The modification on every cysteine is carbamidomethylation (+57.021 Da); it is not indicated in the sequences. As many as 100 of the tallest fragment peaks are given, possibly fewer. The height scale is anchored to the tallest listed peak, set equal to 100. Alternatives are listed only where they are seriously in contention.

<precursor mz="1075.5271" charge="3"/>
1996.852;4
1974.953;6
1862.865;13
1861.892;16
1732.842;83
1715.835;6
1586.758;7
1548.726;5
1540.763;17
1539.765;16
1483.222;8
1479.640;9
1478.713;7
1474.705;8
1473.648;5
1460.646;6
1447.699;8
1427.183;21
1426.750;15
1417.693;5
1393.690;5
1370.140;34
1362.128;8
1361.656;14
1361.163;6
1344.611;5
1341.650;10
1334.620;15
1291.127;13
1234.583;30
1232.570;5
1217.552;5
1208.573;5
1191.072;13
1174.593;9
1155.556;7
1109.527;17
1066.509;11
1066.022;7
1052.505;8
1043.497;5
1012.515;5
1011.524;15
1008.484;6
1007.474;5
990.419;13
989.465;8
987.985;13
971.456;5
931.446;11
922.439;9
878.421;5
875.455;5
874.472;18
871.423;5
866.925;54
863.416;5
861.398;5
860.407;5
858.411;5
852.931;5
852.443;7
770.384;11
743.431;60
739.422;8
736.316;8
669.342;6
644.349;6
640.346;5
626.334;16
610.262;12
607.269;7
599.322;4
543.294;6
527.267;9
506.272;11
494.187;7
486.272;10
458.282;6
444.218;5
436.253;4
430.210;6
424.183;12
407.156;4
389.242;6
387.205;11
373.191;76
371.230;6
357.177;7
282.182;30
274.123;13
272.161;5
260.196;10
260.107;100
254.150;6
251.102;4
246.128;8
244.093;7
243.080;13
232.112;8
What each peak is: 260.107 = b2; 1732.842 = y15; 373.191 = b3; 743.431 = y7; 866.925 = y15^2+; 1370.140 = y24^2+; 1234.583 = y21^2+; 874.472 = y8; 1109.527 = y19^2+; 1861.892 = y16; 1539.765 = b27^2+; 626.334 = b6-18; 1011.524 = y9; 1334.620 = y11; 1361.656 = y24-17^2+; 987.985 = y17^2+; 1291.127 = y22^2+; 1191.072 = y20^2+; 274.123 = int CI; 506.272 = y9^2+; 387.205 = int CIL; 931.446 = y16^2+; 260.196 = y2; 1341.650 = y23^2+; 486.272 = b4; 922.439 = y16-18^2+; 1174.593 = y10; 1483.222 = b26^2+; 739.422 = b7-18; 246.128 = int CI-28; 232.112 = a2; 1474.705 = b13-18; 1362.128 = b24^2+; 1447.699 = y12; 1052.505 = y18^2+; 494.187 = int SYNE; 244.093 = int NE; 357.177 = int NEL; 1361.163 = y24-18^2+; 1974.953 = y17; 389.242 = y3; 371.230 = y3-18; 254.150 = int LGT-18; 458.282 = a4; 543.294 = b5; 1715.835 = y15-17; 644.349 = b6; 1548.726 = y13; 858.411 = y15-17^2+; 1232.570 = b21-18^2+; 1043.497 = y18-18^2+; 1417.693 = y25-18^2+; 272.161 = int LGT; 407.156 = int YNE; 251.102 = int SY
Best candidate: VCILGTLSYNELEPSTLCYHMPSGIEIK
Reliability: 0.99
Chemical formula: C142H226N34O45S3 | Bond coverage: 23 of 27 | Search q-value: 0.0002 | From protein: Uncharacterized protein (PSYICH_LOCUS1203, A0A9P0CDQ3) | Taxon: Psylliodes chrysocephalus | Residues whose order the peaks leave open: V1-C2, P14-S15, P22-G24

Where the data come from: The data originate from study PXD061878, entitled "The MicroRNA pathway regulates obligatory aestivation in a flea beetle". Organism of origin: Psylliodes chrysocephalus. Recorded for this sample: material: whole body, adult females (pool of 4). Digested with trypsin. These are HCD spectra acquired on Q Exactive.